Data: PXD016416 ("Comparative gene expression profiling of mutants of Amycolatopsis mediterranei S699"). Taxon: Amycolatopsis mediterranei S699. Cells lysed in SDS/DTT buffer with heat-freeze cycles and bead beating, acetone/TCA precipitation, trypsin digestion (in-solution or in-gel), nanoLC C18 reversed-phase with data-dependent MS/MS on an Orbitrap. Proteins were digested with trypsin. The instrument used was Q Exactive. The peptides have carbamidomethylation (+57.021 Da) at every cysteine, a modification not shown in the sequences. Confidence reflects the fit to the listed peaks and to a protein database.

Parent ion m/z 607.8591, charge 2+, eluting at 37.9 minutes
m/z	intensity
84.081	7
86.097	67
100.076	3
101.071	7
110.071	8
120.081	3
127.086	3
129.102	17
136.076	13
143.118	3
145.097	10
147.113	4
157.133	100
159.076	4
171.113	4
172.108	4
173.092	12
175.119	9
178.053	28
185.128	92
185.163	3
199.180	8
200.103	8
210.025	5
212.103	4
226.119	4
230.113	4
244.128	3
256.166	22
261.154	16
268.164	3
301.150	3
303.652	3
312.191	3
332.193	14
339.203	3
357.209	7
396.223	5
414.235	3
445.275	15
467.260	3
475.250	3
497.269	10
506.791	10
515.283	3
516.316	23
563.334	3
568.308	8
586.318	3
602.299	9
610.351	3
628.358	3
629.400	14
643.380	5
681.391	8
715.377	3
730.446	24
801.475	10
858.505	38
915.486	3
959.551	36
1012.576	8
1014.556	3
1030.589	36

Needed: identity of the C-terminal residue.
Lysine, symbol K.

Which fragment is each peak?
a2 (157.133), b2 (185.128), L/I immonium (86.097), y9 (858.505), y11 (1030.589), y10 (959.551), y7 (730.446), y5 (516.316), b3 (256.166), y1-H2O (129.102), y2 (261.154), y4 (445.275), y6 (629.400), y3 (332.193), internal AT (173.092), y8 (801.475), internal AT-CO (145.097), y11-H2O 2+ (506.791), b7-H2O (568.308), y11-H2O (1012.576), b8-H2O (681.391), b4 (357.209), K-NH3 immonium (84.081), b5-H2O (396.223), internal TG (159.076), y1 (147.113), internal ATG (230.113), internal ATG-H2O (212.103), b5 (414.235), b7 (586.318), internal ATGA (301.150), b6-H2O (467.260), y2-NH3 (244.128), y12-H2O 2+ (563.334), b4-H2O (339.203)

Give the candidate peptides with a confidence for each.
ALATGATLALANK
How sure: 99%

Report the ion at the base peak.
The annotation at m/z 157.133 is a2, which stands for the first 2 residues (AL), charge 1+, minus CO.